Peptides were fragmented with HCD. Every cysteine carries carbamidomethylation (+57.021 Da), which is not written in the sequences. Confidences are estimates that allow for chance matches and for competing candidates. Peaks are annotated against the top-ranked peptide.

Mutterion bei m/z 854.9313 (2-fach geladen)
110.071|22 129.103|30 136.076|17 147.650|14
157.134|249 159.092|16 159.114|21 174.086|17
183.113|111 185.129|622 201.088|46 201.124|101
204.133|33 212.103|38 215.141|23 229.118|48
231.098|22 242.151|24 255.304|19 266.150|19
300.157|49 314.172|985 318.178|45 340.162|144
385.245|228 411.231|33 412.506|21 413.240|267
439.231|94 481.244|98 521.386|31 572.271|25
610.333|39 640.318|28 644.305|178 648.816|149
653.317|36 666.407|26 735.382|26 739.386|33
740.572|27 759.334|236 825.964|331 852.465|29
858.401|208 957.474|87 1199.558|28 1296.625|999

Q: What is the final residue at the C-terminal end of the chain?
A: Residue: lysine (K).

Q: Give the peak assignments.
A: 204.133 y2, 318.178 y3, 481.244 y4, 644.305 y5, 759.334 y6, 858.401 y7, 957.474 y8, 1296.625 y11, 648.816 y11 2+, 185.129 b2, 314.172 b3, 413.240 b4, 129.103 y1-H2O, 157.134 a2, 385.245 a4, 201.088 int(AE), 201.124 int(EV-CO), 212.103 int(PN), 229.118 int(EV), 300.157 int(AEV), 340.162 int(PNQ), 439.231 int(VPNQ), 136.076 Y immonium

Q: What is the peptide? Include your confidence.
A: {"LAEVPNQVVDYYNGK": 0.99}

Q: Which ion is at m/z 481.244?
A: For m/z 481.244, the assignment is y4: the last 4 residues (YNGK), charge 1+.

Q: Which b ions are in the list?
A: b2, b3 and b4.

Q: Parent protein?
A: Copine-4 (CPNE4, Q96A23), residues 524 to 538.